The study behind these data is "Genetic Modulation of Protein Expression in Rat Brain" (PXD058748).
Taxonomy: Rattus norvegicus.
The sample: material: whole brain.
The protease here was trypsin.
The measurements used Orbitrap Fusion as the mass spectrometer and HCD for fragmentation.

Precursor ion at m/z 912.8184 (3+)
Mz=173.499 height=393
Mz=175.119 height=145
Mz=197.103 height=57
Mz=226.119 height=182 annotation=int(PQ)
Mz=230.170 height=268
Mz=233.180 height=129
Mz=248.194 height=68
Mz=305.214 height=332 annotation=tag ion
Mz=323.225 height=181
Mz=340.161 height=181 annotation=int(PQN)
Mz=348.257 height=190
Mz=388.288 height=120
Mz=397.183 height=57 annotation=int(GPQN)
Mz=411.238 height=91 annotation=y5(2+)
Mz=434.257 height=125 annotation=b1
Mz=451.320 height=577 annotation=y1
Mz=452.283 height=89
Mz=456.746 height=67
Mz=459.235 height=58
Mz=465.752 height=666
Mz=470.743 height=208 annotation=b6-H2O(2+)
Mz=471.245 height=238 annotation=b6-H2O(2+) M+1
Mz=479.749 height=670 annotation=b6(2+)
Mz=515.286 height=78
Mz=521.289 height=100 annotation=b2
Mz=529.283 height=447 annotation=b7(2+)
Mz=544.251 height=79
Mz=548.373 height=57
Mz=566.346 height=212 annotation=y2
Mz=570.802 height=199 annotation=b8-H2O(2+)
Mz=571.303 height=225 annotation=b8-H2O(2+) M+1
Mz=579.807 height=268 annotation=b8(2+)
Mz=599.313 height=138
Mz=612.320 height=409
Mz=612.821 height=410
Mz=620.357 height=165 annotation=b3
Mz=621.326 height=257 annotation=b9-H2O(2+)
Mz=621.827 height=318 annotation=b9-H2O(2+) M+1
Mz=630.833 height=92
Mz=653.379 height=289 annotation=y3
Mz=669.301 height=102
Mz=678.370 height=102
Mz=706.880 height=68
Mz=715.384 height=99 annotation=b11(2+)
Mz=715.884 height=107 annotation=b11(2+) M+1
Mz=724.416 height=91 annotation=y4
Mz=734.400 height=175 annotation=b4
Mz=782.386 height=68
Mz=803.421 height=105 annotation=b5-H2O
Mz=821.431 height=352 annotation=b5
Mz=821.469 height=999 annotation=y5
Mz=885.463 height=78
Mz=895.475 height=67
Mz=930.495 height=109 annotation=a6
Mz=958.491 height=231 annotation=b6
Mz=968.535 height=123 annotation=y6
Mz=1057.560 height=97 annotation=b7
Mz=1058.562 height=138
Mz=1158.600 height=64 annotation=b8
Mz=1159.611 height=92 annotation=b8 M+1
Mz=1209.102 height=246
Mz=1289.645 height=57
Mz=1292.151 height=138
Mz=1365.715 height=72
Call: [+304.2071]-ESVNSHVTTLGPQNFPASDK[+304.2071]
Assignment confidence: almost certain, 99%
Precursor mass error: -1.5 ppm
Explained intensity: 62%
Cleavages seen: 15 of 19
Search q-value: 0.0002
From protein: DnaJ homolog subfamily C member 10 (Dnajc10, Q498R3)
Location: 449-468
Measured neutral mass: 2735.433 Da
Residues the ladder does not order: T9-G11, P12-N14